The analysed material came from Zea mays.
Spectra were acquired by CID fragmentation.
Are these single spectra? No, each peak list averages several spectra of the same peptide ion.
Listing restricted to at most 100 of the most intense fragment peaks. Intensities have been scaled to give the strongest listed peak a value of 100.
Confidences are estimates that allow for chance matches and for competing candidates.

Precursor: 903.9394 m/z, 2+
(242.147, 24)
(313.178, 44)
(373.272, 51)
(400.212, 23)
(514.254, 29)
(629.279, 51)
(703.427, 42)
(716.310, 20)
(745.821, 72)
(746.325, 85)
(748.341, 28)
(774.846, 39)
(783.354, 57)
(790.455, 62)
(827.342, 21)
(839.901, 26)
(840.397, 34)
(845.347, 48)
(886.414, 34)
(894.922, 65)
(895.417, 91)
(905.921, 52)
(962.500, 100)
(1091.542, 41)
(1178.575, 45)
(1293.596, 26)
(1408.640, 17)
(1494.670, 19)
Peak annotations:
- 242.147: b3
- 313.178: b4
- 373.272: y3
- 400.212: b5
- 514.254: b6
- 629.279: b7
- 703.427: y7
- 716.310: b8
- 774.846: y16-NH3^2
- 783.354: y16^2
- 790.455: y8
- 827.342: b9-H2O
- 839.901: y17^2
- 840.397: y17^2+i
- 845.347: b9
- 894.922: parent-H2O^2
- 895.417: parent-NH3^2
- 962.500: y10
- 1091.542: y11
- 1178.575: y12
- 1293.596: y13
- 1494.670: y15
Best candidate: AGLASNDSEGDSGSSVLLK (confidence 99%)
PTMs: none
Matched intensity: 77%
Residues the ladder does not order: A1-G2, G10-D11, G13-V16, L17-K19